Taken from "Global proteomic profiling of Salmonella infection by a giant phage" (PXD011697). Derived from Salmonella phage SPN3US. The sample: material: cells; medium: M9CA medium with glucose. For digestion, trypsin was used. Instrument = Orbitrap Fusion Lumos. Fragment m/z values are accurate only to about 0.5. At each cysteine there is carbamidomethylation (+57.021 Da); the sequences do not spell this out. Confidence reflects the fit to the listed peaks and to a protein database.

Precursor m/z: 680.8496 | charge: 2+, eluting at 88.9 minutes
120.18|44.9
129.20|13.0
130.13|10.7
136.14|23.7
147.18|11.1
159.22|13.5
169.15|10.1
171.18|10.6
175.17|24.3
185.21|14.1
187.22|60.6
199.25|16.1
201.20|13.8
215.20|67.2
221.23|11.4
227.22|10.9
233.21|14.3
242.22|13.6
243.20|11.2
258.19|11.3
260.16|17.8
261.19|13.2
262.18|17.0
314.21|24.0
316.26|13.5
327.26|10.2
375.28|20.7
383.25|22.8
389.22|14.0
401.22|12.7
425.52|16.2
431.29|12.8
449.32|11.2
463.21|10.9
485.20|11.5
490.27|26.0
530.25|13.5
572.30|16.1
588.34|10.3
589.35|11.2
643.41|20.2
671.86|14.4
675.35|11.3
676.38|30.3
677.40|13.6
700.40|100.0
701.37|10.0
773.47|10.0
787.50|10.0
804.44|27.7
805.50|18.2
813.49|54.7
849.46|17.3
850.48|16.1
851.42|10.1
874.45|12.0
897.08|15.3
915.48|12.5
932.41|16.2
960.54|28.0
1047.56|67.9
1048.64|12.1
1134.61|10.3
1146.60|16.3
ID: DVVSFLGASYFR (firm)
Molecular formula: C64H93N15O18 | Theoretical neutral mass: 1359.6823 Da | Explained intensity: 51% | Cleavages seen: 9 of 11 | Neutral mass: 1359.685 Da
Fragment assignments: 700.40 y6, 1047.56 y9, 215.20 b2, 187.22 a2, 813.49 y7, 120.18 immonium F, 960.54 y8, 175.17 y1, 314.21 b3, 136.14 immonium Y, 383.25 b4-H2O, 643.41 y5, 1146.60 y10, 572.30 y4, 671.86 p-H2O²⁺, 530.25 b5-H2O, 401.22 b4, 1048.64 y9 M+1, 485.20 y3, 701.37 y6 M+1